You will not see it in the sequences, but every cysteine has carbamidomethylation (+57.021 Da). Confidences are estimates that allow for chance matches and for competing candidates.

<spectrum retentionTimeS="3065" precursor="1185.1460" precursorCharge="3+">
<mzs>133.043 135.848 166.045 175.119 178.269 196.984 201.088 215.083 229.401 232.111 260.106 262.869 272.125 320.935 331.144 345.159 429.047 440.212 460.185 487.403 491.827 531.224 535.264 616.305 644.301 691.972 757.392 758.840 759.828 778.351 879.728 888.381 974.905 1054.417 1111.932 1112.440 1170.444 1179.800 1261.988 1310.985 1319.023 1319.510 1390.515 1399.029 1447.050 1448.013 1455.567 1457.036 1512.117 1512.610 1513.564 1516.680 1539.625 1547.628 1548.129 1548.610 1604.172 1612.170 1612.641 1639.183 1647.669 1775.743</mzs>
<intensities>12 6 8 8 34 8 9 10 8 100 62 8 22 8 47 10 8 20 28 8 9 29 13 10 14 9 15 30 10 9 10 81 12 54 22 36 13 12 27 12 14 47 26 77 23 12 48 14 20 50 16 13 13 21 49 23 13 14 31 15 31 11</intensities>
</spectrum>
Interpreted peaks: 133.043 -> a1, 175.119 -> y1, 201.088 -> int(AE), 232.111 -> a2, 260.106 -> b2, 272.125 -> int(AEA), 331.144 -> b3, 460.185 -> b4, 531.224 -> b5, 535.264 -> y4, 644.301 -> b6, 757.392 -> b7, 758.840 -> y12^2, 778.351 -> y6, 888.381 -> y15^2, 1054.417 -> y18^2, 1111.932 -> y19^2, 1112.440 -> y19^2 isotope, 1261.988 -> y22^2, 1319.023 -> y23^2, 1390.515 -> y24-NH3^2, 1399.029 -> y24^2, 1447.050 -> y25-NH3^2, 1455.567 -> y25^2, 1512.117 -> y26^2, 1512.610 -> y26^2 isotope, 1516.680 -> y12, 1547.628 -> y27^2, 1548.129 -> y27^2 isotope, 1612.170 -> y28^2, 1647.669 -> y29^2, 1775.743 -> y15
First choice: CVAEALLCNGQDDCGDGSDERGCHVNECLSR
Estimated probability: 0.99
Next best: none in contention
Modified residues: only the fixed ones
Elemental formula: C135H217N47O56S5
Calculated monoisotopic mass: 3552.4181 Da
Matched intensity: 71%
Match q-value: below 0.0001
Taxon: Mus musculus
Observed mass: 3552.416 Da
Order taken from the database: C1-V2, G10-D12, C14-D16, G17-D19, E20-V25, N26-E27, C28-S30

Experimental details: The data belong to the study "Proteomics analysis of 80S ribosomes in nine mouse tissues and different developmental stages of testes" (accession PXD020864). The sample comes from Mus musculus. The sample: material: liver; time: adult; extract: 80S ribosome (monosome) proteins. For digestion, trypsin was used. Note that the data were acquired on Orbitrap Fusion Lumos with HCD fragmentation.